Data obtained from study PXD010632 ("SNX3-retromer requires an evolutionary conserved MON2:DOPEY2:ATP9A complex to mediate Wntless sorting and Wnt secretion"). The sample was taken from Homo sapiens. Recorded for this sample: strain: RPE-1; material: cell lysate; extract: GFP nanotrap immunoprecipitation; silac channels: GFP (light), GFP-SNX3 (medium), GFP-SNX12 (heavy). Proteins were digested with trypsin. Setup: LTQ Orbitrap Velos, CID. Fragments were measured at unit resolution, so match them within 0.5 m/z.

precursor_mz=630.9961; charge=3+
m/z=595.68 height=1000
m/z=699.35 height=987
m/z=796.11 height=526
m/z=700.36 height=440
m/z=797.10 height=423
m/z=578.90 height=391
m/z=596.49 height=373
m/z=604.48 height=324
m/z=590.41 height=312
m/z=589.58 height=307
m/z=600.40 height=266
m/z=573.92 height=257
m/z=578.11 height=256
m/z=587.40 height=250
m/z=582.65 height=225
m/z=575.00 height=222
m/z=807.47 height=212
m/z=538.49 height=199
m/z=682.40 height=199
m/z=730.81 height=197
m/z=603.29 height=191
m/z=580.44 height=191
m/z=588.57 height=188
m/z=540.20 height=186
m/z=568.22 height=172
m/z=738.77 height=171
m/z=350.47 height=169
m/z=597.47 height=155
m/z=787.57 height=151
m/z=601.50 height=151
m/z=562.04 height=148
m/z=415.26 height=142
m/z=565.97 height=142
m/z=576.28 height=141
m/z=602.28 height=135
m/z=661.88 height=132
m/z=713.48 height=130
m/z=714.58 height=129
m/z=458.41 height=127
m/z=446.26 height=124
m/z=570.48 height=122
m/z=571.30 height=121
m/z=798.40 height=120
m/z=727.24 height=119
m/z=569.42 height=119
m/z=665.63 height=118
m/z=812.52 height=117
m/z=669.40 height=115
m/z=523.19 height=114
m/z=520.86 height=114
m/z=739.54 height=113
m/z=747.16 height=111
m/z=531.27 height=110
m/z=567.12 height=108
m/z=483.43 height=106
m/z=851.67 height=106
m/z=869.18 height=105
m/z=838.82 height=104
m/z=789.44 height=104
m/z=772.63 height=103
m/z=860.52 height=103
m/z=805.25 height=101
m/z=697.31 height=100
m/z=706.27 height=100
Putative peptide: YNHINAK[Label:13C(6)15N(2)]DDLPGVYQK[Label:13C(6)15N(2)] (prob. 99%)
Modifications: a heavy SILAC label on K7 and a heavy SILAC label on K16
Formula: C72[13C]12H127N19[15N]4O26
Monoisotopic mass: 1889.9607 Da
Precursor mass error: +3.1 ppm
Matched intensity: 25%
Source protein: Superkiller complex protein 3 (SKIC3, Q6PGP7)
Neutral mass: 1889.966 Da
Fragment annotation:
m/z=595.68 height=1000 assignment=n/a
m/z=699.35 height=987 assignment=y6
m/z=796.11 height=526 assignment=b14-H2O++
m/z=700.36 height=440 assignment=y6 13C
m/z=797.10 height=423 assignment=n/a
m/z=578.90 height=391 assignment=n/a
m/z=596.49 height=373 assignment=n/a
m/z=604.48 height=324 assignment=n/a
m/z=590.41 height=312 assignment=n/a
m/z=589.58 height=307 assignment=y10++
m/z=600.40 height=266 assignment=n/a
m/z=573.92 height=257 assignment=n/a
m/z=578.11 height=256 assignment=n/a
m/z=587.40 height=250 assignment=n/a
m/z=582.65 height=225 assignment=n/a
m/z=575.00 height=222 assignment=n/a
m/z=807.47 height=212 assignment=y14++
m/z=538.49 height=199 assignment=n/a
m/z=682.40 height=199 assignment=y12++ or y6-NH3
m/z=730.81 height=197 assignment=n/a
m/z=603.29 height=191 assignment=n/a
m/z=580.44 height=191 assignment=n/a
m/z=588.57 height=188 assignment=n/a
m/z=540.20 height=186 assignment=n/a
m/z=568.22 height=172 assignment=n/a
m/z=738.77 height=171 assignment=n/a
m/z=350.47 height=169 assignment=n/a
m/z=597.47 height=155 assignment=n/a
m/z=787.57 height=151 assignment=n/a
m/z=601.50 height=151 assignment=n/a
m/z=562.04 height=148 assignment=n/a
m/z=415.26 height=142 assignment=b3
m/z=565.97 height=142 assignment=n/a
m/z=576.28 height=141 assignment=n/a
m/z=602.28 height=135 assignment=n/a
m/z=661.88 height=132 assignment=n/a
m/z=713.48 height=130 assignment=b6
m/z=714.58 height=129 assignment=n/a
m/z=458.41 height=127 assignment=n/a
m/z=446.26 height=124 assignment=y3
m/z=570.48 height=122 assignment=n/a
m/z=571.30 height=121 assignment=n/a
m/z=798.40 height=120 assignment=n/a
m/z=727.24 height=119 assignment=n/a
m/z=569.42 height=119 assignment=n/a
m/z=665.63 height=118 assignment=n/a
m/z=812.52 height=117 assignment=y7
m/z=669.40 height=115 assignment=n/a
m/z=523.19 height=114 assignment=n/a
m/z=520.86 height=114 assignment=n/a
m/z=739.54 height=113 assignment=n/a
m/z=747.16 height=111 assignment=n/a
m/z=531.27 height=110 assignment=n/a
m/z=567.12 height=108 assignment=n/a
m/z=483.43 height=106 assignment=n/a
m/z=851.67 height=106 assignment=n/a
m/z=869.18 height=105 assignment=b15++
m/z=838.82 height=104 assignment=n/a
m/z=789.44 height=104 assignment=n/a
m/z=772.63 height=103 assignment=n/a
m/z=860.52 height=103 assignment=n/a
m/z=805.25 height=101 assignment=n/a
m/z=697.31 height=100 assignment=n/a
m/z=706.27 height=100 assignment=n/a